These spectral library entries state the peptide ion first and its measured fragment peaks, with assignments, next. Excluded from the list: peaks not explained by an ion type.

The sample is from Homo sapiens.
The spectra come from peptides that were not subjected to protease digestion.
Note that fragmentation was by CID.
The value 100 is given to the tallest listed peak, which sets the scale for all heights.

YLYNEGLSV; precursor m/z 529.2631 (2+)
205.118=44 <y2>
249.160=14 <a2>
277.155=10 <b2>
357.214=13 <y4-H2O>
375.224=35 <y4>
440.218=16 <b3>
504.269=20 <y5>
520.261=8 <precursor-H2O++>
520.759=10 <precursor-H2O++ isotope>
554.262=17 <b4>
618.310=24 <y6>
683.304=61 <b5>
740.328=7 <b6>
763.363=22 <y7-H2O>
836.384=29 <b7-NH3>
853.411=100 <b7>
922.432=15 <b8-H2O>
923.419=29 <b8-NH3>
940.443=41 <b8>
ID confidence: 99%

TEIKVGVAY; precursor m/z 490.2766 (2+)
182.081=14 <y1>
203.103=14 <a2>
231.098=36 <b2>
253.118=13 <y2>
316.187=6 <a3>
344.182=6 <b3>
399.740=3 <b8++>
481.272=4 <precursor-H2O++>
508.277=4 <y5>
571.346=3 <b5>
636.373=24 <y6>
727.436=22 <b7>
749.457=100 <y7>
798.473=26 <b8>
ID confidence: 99%